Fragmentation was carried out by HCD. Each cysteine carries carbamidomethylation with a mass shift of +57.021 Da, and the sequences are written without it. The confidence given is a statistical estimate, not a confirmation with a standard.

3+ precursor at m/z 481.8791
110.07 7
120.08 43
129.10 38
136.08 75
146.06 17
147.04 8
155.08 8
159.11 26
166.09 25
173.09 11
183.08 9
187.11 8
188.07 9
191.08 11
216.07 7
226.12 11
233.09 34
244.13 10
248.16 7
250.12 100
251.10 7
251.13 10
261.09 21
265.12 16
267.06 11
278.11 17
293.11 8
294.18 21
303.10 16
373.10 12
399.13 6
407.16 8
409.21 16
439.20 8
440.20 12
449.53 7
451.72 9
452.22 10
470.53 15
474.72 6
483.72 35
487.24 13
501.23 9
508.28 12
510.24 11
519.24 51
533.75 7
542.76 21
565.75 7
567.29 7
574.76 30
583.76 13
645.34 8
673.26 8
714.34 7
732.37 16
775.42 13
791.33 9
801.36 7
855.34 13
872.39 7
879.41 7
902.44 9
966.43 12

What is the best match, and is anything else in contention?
{"NYEASM[Oxidation]SHVDKF": "99%"}

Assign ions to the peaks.
- y1 +F, 166.09
- y2 +K, 294.18
- y3 +D, 409.21
- y4 +V, 508.28
- y5 +H, 645.34
- y6 +S, 732.37
- y7 +M[Oxidation], 879.41
- y7^2, 440.20
- y8 +S, 966.43
- y8^2, 483.72
- y9^2 +A, 519.24
- y10^2 +E, 583.76
- b2 +NY, 278.11
- b3 +E, 407.16
- y8-64, 902.44
- y8-64^2, 451.72
- y8-18^2, 474.72
- y9-64^2, 487.24
- y9-18^2, 510.24
- y10-18^2, 574.76
- b2-17, 261.09
- a2, 250.12
- internal-DK, 244.13
- internal-YE-28, 265.12
- internal-YE, 293.11
- internal-SHVD, 439.20
- imm. H, 110.07
- imm. F, 120.08
- imm. Y, 136.08
- y8-64^2 iso1, 452.22

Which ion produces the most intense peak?
The peak at m/z 250.12 comes from a2, that is, the first 2 residues (NY), charge 1+, minus CO.

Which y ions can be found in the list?
y1, y2, y3, y4, y5, y6, y7, y8, y9 and y10.

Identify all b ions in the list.
b2 and b3.

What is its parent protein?
Inositol polyphosphate-5-phosphatase A (INPP5A, Q14642), residues 60 to 71.